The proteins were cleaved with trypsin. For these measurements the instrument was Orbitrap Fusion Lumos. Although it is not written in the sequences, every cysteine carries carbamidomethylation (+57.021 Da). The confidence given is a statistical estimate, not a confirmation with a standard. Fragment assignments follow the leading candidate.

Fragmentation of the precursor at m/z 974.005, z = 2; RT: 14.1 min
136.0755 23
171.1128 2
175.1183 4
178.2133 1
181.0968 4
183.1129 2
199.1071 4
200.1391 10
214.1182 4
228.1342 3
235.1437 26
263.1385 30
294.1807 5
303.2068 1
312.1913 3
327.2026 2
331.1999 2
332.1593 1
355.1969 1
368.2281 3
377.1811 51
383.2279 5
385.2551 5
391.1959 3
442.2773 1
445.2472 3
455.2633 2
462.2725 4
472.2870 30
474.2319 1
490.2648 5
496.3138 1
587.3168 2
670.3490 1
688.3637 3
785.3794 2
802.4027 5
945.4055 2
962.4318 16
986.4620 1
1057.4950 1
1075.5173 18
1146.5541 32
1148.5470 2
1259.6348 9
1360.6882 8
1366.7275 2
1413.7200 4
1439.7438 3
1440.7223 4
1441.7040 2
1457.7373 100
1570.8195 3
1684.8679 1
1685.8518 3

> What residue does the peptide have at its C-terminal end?
Arginine (R).

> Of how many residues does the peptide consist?
17 residues in total.

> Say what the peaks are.
175.1183 y1+, 385.2551 y3+, 472.2870 y4+, 802.4027 y7+, 962.4318 y8+, 1075.5173 y9+, 1146.5541 y10+, 1457.7373 y13+, 1570.8195 y14+, 1684.8679 y15+, 263.1385 b2+, 377.1811 b3+, 490.2648 b4+, 587.3168 b5+, 688.3637 b6+, 1259.6348 b11+, 1360.6882 b12+, 368.2281 y3-NH3+, 455.2633 y4-NH3+, 785.3794 y7-NH3+, 945.4055 y8-NH3+, 1440.7223 y13-NH3+, 670.3490 b6-H2O+, 235.1437 a2+, 462.2725 a4+, 171.1128 internal-PT-CO, 181.0968 internal-PT-H2O, 199.1071 internal-PT, 200.1391 internal-NL-CO, 214.1182 internal-VN, 228.1342 internal-NL, 294.1807 internal-LPT-H2O, 312.1913 internal-LPT, 327.2026 internal-VNL, 383.2279 internal-PTIA, 496.3138 internal-PTIAL, 136.0755 imm. Y

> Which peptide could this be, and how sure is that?
YVNLPTIALCNTDSPLR, 99%

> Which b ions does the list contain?
b2, b3, b4, b5, b6, b11 and b12.

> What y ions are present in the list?
y1, y3, y4, y7, y8, y9, y10, y13, y14 and y15.